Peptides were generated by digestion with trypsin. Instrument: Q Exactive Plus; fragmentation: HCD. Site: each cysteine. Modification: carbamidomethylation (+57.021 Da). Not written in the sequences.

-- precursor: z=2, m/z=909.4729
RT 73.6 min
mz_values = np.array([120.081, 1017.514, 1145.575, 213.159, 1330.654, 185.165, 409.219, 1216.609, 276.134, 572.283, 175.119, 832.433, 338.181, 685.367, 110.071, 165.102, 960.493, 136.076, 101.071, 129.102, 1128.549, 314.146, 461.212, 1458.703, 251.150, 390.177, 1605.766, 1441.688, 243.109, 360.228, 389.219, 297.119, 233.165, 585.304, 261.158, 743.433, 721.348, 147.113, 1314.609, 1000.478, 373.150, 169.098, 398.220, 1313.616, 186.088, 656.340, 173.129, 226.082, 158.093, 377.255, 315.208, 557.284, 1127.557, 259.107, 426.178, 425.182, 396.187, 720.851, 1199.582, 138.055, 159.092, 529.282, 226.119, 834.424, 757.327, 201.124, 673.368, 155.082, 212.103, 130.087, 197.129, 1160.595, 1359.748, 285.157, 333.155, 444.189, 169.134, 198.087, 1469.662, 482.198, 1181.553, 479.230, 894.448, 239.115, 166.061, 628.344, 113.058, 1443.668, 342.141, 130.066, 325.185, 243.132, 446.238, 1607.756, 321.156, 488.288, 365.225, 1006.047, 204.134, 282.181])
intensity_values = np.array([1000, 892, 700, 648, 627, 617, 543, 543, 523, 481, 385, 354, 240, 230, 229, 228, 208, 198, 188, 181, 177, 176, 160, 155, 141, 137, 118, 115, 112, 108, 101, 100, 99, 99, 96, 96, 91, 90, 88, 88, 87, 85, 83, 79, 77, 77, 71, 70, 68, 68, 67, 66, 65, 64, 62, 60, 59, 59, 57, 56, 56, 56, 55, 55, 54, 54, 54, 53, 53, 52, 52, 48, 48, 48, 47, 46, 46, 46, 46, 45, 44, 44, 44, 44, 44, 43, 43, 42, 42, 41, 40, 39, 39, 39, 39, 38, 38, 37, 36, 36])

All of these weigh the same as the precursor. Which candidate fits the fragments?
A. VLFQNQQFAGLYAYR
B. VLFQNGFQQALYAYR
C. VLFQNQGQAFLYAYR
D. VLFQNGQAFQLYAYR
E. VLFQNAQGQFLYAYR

E = VLFQNAQGQFLYAYR. Matched b and y ions per candidate: 13 for A, 12 for B, 13 for C, 13 for D and 17 for E.

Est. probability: 99%
Ions assigned: 101.071: Q immonium, 120.081: F immonium, 136.076: Y immonium, 158.093: y1-NH3, 175.119: y1, 185.165: a2, 186.088: int. NA, 213.159: b2, 233.165: int. LF-CO, 243.109: int. QN, 261.158: int. LF, 276.134: int. FQ, 314.146: int. QNA, 321.156: y2-NH3, 333.155: int. GQF, 338.181: y2, 360.228: b3, 389.219: int. LFQ, 390.177: int. FQN, 409.219: y3, 446.238: int. GQFL, 461.212: int. FQNA, 488.288: b4, 572.283: y4, 585.304: b5-NH3, 656.340: b6-NH3, 673.368: b6, 685.367: y5, 721.348: y12-NH3++, 832.433: y6, 960.493: y7, 1017.514: y8, 1128.549: y9-NH3, 1145.575: y9, 1199.582: y10-NH3, 1216.609: y10, 1313.616: y11-NH3, 1314.609: y11-NH3 isotope, 1330.654: y11, 1441.688: y12-NH3, 1458.703: y12, 1605.766: y13